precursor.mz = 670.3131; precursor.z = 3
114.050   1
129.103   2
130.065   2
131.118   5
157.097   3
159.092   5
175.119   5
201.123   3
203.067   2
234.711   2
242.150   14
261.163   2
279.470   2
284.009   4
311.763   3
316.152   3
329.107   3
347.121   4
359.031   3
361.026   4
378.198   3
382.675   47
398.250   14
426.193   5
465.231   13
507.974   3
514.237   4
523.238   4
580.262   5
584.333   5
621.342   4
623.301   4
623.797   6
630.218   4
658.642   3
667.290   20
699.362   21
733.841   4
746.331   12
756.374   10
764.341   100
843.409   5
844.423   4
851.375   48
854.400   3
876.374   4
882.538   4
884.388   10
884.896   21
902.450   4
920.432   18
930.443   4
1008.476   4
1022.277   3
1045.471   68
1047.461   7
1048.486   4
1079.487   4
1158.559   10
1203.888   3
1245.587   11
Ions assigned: 378.198 y4; 465.231 y5 +S; 580.262 y6 +D; 667.290 y7 +S; 764.341 y8 +P; 382.675 y8++; 851.375 y9 +S; 426.193 y9++; 1079.487 y11 +DL; 398.250 b3 +RLQ; 584.333 b4 +W; 699.362 b5 +D; 756.374 b6 +G; 843.409 b7 +S; 930.443 b8 +S; 1045.471 b9 +D; 523.238 b9++; 1158.559 b10 +L; 1245.587 b11 +S; 623.301 b11++; 129.103 y1-H2O; 746.331 y8-H2O; 514.237 b9-H2O++; 902.450 a8; 201.123 int(LS); 203.067 int(SD); 242.150 int(LQ); 316.152 int(SDL); 347.121 int(DGSS); 159.092 W immonium
Best match: RLQWDGSSDLSPSDSGSSK 99%
Calculated mass: 2007.9134 Da | Precursor mass error: +2.0 ppm | Share of listed intensity explained: 75% | Cleavages seen: 13 of 18 | Source protein: Ataxin-7-like protein 3 (ATXN7L3, Q14CW9) | Position in protein: 271-289 | Organism: Homo sapiens | Neutral mass: 2007.917 Da

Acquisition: Organism: Homo sapiens. Which fragmentation method? HCD.